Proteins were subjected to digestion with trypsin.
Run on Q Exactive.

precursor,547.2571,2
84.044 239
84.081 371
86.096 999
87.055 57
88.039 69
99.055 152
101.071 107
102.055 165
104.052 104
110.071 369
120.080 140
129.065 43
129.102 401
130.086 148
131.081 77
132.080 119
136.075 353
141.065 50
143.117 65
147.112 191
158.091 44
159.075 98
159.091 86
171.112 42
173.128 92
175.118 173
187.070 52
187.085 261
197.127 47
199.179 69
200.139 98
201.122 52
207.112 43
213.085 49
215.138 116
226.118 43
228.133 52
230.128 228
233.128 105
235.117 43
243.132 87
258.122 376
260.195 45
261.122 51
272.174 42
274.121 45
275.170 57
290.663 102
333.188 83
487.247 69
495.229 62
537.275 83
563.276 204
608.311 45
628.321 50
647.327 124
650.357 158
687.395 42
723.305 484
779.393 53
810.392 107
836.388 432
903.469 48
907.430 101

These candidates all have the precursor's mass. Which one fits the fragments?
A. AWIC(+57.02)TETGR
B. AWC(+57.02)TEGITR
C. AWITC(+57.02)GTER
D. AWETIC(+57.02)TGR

Option A, AWIC(+57.02)TETGR. The number of matched b and y ions is 6 for A, 3 for B, 4 for C and 4 for D.

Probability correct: 99%
Peak identities:
84.04: Imm-E-H2O
86.10: Imm-L/I
102.06: Imm-E
158.09: y1-NH3
159.09: Imm-W
175.12: y1
230.13: a2
258.12: b2
333.19: y3
563.28: y5
723.31: y6
836.39: y7